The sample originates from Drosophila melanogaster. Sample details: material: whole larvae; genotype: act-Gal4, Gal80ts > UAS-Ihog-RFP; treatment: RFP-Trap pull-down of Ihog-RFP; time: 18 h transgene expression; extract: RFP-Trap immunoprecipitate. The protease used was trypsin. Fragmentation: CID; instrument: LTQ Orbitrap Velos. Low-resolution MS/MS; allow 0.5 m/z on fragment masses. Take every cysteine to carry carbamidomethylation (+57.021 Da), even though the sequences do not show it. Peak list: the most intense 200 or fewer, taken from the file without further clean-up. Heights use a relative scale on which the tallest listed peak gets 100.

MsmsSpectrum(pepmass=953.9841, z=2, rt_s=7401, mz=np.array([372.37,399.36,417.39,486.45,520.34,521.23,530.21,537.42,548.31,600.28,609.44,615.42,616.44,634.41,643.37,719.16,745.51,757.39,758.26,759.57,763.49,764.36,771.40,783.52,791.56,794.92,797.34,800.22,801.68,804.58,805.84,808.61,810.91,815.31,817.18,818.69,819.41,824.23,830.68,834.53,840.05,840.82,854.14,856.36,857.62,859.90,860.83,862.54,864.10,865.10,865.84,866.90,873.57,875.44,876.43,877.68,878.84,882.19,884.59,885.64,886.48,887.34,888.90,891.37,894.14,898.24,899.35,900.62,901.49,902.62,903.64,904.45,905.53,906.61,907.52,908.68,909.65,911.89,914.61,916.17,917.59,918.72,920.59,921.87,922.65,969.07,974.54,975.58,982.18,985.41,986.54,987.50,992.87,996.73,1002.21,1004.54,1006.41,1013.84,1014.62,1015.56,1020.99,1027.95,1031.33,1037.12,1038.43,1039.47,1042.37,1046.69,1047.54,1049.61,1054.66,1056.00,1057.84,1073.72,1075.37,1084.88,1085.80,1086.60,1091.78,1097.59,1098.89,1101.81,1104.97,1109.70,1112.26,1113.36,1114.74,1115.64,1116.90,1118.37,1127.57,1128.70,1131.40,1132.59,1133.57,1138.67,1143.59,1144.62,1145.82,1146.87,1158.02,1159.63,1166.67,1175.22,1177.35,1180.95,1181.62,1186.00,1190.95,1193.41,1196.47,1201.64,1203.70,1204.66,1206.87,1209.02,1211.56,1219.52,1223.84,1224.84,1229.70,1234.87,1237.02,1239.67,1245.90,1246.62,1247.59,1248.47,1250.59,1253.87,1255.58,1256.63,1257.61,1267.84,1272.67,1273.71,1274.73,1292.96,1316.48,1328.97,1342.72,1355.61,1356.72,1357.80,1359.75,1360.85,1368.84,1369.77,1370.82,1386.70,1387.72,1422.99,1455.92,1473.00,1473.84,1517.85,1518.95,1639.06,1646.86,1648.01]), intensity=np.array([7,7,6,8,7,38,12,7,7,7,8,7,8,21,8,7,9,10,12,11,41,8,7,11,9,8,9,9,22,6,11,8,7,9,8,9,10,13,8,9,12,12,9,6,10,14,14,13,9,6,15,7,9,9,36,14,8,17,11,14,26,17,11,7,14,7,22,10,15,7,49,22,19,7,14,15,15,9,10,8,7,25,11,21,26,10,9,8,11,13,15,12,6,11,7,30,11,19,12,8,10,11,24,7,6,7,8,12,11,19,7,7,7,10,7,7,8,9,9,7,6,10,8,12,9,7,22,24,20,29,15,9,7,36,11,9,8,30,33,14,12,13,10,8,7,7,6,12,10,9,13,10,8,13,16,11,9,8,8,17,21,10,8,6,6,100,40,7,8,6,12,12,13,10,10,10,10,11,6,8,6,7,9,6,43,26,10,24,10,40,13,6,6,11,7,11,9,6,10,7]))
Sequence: TGFELLNQQLEIMENK (prob. 0.99)
Mods: none; Calculated monoisotopic mass: 1905.9506 Da; Intensity explained: 30%; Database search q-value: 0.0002; From protein: Glucose-6-phosphate 1-dehydrogenase (G6pd, P12646); Location: 120-135; Neutral mass: 1905.954 Da; Residues the ladder does not order: G2-L5, N15-K16
Annotated peaks:
520.34 a5
521.23 y4
530.21 b5-H2O
548.31 b5
634.41 y5
643.37 b6-H2O
757.39 b7-H2O
763.49 y6
764.36 y6 M+1
876.43 y7
886.48 b8-NH3
887.34 b8-NH3 M+1
903.64 y15++
986.54 y8-H2O
1004.54 y8
1127.57 b10-NH3
1128.70 b10-NH3 M+1
1132.59 y9
1133.57 y9 M+1
1144.62 b10
1246.62 y10
1247.59 y10 M+1
1256.63 b11-NH3
1273.71 b11
1274.73 b11 M+1
1342.72 y11-NH3
1359.75 y11
1360.85 y11 M+1
1386.70 b12
1387.72 b12 M+1
1517.85 b13
1518.95 b13 M+1
1646.86 b14
1648.01 b14 M+1